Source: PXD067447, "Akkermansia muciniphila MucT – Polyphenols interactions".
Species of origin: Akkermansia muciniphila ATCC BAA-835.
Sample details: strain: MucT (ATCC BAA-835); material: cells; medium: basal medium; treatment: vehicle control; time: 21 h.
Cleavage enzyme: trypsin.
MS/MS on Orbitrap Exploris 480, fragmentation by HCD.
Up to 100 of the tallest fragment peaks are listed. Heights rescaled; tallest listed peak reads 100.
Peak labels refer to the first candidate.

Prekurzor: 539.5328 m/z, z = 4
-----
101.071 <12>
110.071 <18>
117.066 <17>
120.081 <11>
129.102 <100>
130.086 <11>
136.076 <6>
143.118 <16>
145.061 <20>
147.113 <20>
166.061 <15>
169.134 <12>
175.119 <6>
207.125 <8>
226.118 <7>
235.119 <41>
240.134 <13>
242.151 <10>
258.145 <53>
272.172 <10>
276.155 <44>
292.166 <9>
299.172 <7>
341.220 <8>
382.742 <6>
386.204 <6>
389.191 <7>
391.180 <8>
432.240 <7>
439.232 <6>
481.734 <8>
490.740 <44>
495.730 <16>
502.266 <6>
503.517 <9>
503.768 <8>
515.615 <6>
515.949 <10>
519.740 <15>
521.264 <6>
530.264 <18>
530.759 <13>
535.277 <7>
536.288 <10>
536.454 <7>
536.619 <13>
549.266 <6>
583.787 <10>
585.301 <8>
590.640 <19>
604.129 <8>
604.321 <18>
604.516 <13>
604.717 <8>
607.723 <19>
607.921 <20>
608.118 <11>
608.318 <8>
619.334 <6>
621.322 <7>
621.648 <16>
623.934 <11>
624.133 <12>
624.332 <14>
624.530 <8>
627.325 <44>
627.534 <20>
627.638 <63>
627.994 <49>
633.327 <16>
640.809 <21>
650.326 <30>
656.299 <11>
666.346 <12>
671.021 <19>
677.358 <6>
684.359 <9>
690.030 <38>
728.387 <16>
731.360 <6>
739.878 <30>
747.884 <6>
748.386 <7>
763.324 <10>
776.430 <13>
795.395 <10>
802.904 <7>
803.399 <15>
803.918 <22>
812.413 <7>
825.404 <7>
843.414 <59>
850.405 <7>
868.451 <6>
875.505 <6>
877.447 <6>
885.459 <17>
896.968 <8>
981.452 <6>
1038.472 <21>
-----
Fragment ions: 147.113 (y1); 276.155 (y2); 391.180 (y3); 666.346 (y5); 795.395 (y6); 981.452 (y8); 1038.472 (y9); 519.740 (y9^2); 583.787 (y10^2); 640.809 (y11^2); 739.878 (y13^2); 803.918 (y14^2); 536.288 (y14^3); 885.459 (y15^2); 590.640 (y15^3); 633.327 (y16^3); 671.021 (y17^3); 503.517 (y17^4); 690.030 (y18^3); 145.061 (b2); 258.145 (b3); 386.204 (b4); 549.266 (b5); 677.358 (b6); 776.430 (b7); 875.505 (b8); 627.325 (b17^3); 129.102 (y1-H2O); 130.086 (y1-NH3); 389.191 (y6-H2O^2); 731.360 (y13-NH3^2); 240.134 (b3-H2O); 117.066 (a2); 535.277 (prec-NH3^4); 299.172 (internal-GLQ); 101.071 (immonium Q); 120.081 (immonium F); 136.076 (immonium Y); 503.768 (y17^4+i); 536.619 (y14^3+i)
Shortlist:
- SGLQYKVVNKGGEEKFDEK: 0.99
PTMs: none | Monoisotopic mass: 2154.0957 Da | Share of listed intensity explained: 46% | Bond coverage: 16 of 18 | Protein's organism: Akkermansia muciniphila | Stretches of unproven order: G12-E13, K15-F16